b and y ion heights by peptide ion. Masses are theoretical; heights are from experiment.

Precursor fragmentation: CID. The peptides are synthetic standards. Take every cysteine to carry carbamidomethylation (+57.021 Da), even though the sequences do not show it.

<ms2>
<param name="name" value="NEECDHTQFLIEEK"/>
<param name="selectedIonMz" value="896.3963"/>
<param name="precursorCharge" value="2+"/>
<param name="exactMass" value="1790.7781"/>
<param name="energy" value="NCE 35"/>
<productMz>276.16 373.14 405.20 443.65 504.27 507.68 518.28 533.17 572.80 581.22 630.32 631.37 637.76 648.19 694.30 710.33 758.82 774.85 778.43 785.25 823.34 839.37 886.30 906.49 1007.54 1014.36 1144.60 1161.43 1259.63 1274.51 1387.59 1419.66 1516.64 1548.70 1645.68 1677.74</productMz>
<I>0.16 0.18 0.42 0.01 0.02 0.01 0.56 0.06 0.08 0.05 0.06 0.50 0.09 0.18 0.07 0.45 0.07 0.81 0.59 0.41 0.07 0.25 0.25 0.16 0.74 0.33 1.00 0.48 0.42 0.89 0.97 0.34 0.61 0.08 0.22 0.01</I>
<label>"y_2" "b_3" "y_3" "b_7++" "y_8++" "b_8++" "y_4" "b_4" "y_9++" "b_9++" "y_10++" "y_5" "b_10++" "b_5" "b_11++" "y_11++" "b_12++" "y_12++" "y_6" "b_6" "b_13++" "y_13++" "b_7" "y_7" "y_8" "b_8" "y_9" "b_9" "y_10" "b_10" "b_11" "y_11" "b_12" "y_12" "b_13" "y_13"</label>
</ms2>

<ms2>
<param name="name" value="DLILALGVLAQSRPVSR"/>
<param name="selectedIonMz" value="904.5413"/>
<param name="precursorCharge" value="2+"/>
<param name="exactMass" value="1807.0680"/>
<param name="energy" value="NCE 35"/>
<productMz>262.15 342.20 361.22 455.29 458.27 507.30 526.32 556.83 585.34 614.37 639.41 675.91 677.40 696.43 701.41 724.44 733.94 790.49 795.50 817.49 829.46 847.03 908.58 979.62 1013.59 1112.65 1169.67 1194.71 1282.76 1350.81 1353.80 1447.86 1466.88 1546.93 1579.96 1633.96 1693.05</productMz>
<I>0.01 0.05 0.01 0.04 0.13 0.01 0.07 0.02 0.05 0.01 0.02 0.01 0.06 0.05 0.03 0.01 0.05 0.04 0.09 0.02 0.09 1.00 0.01 0.02 0.08 0.02 0.07 0.02 0.03 0.16 0.02 0.01 0.01 0.01 0.01 0.06 0.01</I>
<label>"y_2" "b_3" "y_3" "b_4" "y_4" "y_9++" "b_5" "y_10++" "y_11++" "y_5" "b_6" "b_13++" "y_13++" "b_7" "y_6" "b_14++" "y_14++" "y_15++" "b_8" "b_16++" "y_7" "y_16++" "b_9" "b_10" "y_9" "y_10" "y_11" "b_12" "y_12" "b_13" "y_13" "b_14" "y_14" "b_15" "y_15" "b_16" "y_16"</label>
</ms2>

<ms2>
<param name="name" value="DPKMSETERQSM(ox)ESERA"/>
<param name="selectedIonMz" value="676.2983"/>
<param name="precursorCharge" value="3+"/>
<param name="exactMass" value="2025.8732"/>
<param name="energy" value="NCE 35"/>
<productMz>188.10 213.09 246.16 280.13 296.14 341.18 369.66 375.20 395.18 413.17 462.23 472.22 477.20 537.75 555.25 559.25 591.27 619.78 645.29 670.30 688.30 734.82 738.31 778.34 783.33 789.34 825.34 843.86 891.37 907.90 918.39 953.40 956.43 969.42 1074.49 1109.50 1202.55 1238.54 1339.59 1436.61</productMz>
<I>0.01 0.01 0.01 0.01 0.01 0.02 0.01 0.01 0.01 0.01 0.03 0.03 0.01 0.02 0.07 0.02 0.02 0.05 0.06 0.01 0.01 0.04 0.01 0.43 0.03 0.01 0.02 1.00 0.02 0.09 0.01 0.01 0.01 0.01 0.01 0.01 0.01 0.01 0.01 0.01</I>
<label>"y_3++" "b_2" "y_2" "b_5++" "y_5++" "b_3" "y_6++" "y_3" "b_7++" "y_7++" "y_4" "b_4" "y_8++" "b_9++" "y_9++" "b_5" "y_5" "y_10++" "b_11++" "y_11++" "b_6" "y_12++" "y_6" "y_13++" "b_13++" "b_7" "y_7" "y_14++" "b_15++" "y_15++" "b_8" "y_8" "y_16++" "b_16++" "b_9" "y_9" "b_10" "y_10" "y_11" "b_12"</label>
</ms2>

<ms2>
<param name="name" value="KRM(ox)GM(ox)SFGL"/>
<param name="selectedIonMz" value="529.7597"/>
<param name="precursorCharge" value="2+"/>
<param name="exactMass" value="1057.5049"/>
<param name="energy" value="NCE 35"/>
<productMz>189.12 245.13 285.20 318.65 336.19 362.17 423.22 432.24 435.70 464.21 465.71 489.26 570.26 627.28 636.30 723.33 774.32 870.40 927.42 930.42</productMz>
<I>0.05 0.01 0.06 0.01 0.05 0.02 0.10 0.14 0.25 0.22 1.00 0.52 0.01 0.01 0.06 0.02 0.03 0.02 0.01 0.08</I>
<label>"y_2" "b_4++" "b_2" "b_5++" "y_3" "b_6++" "y_4" "b_3" "b_7++" "b_8++" "y_8++" "b_4" "y_5" "y_6" "b_5" "b_6" "y_7" "b_7" "b_8" "y_8"</label>
</ms2>

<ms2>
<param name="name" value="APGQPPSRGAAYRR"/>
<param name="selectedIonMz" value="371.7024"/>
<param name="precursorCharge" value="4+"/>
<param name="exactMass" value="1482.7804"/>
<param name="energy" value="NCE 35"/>
<productMz>169.10 175.12 226.12 247.65 283.16 283.83 312.84 318.68 345.19 347.19 354.18 377.54 396.21 420.23 424.72 425.24 437.23 439.24 451.23 460.24 495.76 517.29 548.28 565.81 629.84 636.36 658.35 693.38 849.48</productMz>
<I>0.02 0.01 0.01 0.01 0.01 0.01 0.01 0.01 0.01 0.01 1.00 0.04 0.01 0.01 0.01 0.01 0.01 0.42 0.01 0.01 0.01 0.01 0.01 0.04 0.01 0.01 0.01 0.01 0.01</I>
<label>"b_2" "y_1" "b_3" "y_3++" "y_4++" "y_7+++" "y_8+++" "y_5++" "y_9+++" "y_6++" "b_4" "y_10+++" "b_8++" "y_11+++" "b_9++" "y_7++" "b_13+++" "y_12+++" "b_5" "b_10++" "b_11++" "y_9++" "b_6" "y_10++" "y_11++" "y_5" "y_12++" "y_6" "y_7"</label>
</ms2>

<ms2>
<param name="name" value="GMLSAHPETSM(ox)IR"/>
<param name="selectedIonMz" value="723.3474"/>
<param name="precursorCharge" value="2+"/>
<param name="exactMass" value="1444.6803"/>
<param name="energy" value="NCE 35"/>
<productMz>288.20 302.15 389.19 412.19 425.21 435.24 460.22 493.74 522.27 529.26 572.77 597.28 623.32 629.32 636.29 694.84 752.36 823.38 849.41 924.42 986.47 1011.46 1057.51 1144.54 1158.49 1257.63 1271.58</productMz>
<I>0.01 0.01 0.02 0.01 0.02 0.01 0.04 0.09 0.02 0.03 0.10 0.58 0.04 0.09 0.02 0.26 0.03 0.03 1.00 0.02 0.23 0.01 0.05 0.04 0.02 0.01 0.02</I>
<label>"y_2" "b_3" "b_4" "b_8++" "y_7++" "y_3" "b_5" "y_8++" "y_4" "y_9++" "y_10++" "b_6" "y_5" "y_11++" "b_12++" "y_12++" "y_6" "b_8" "y_7" "b_9" "y_8" "b_10" "y_9" "y_10" "b_11" "y_11" "b_12"</label>
</ms2>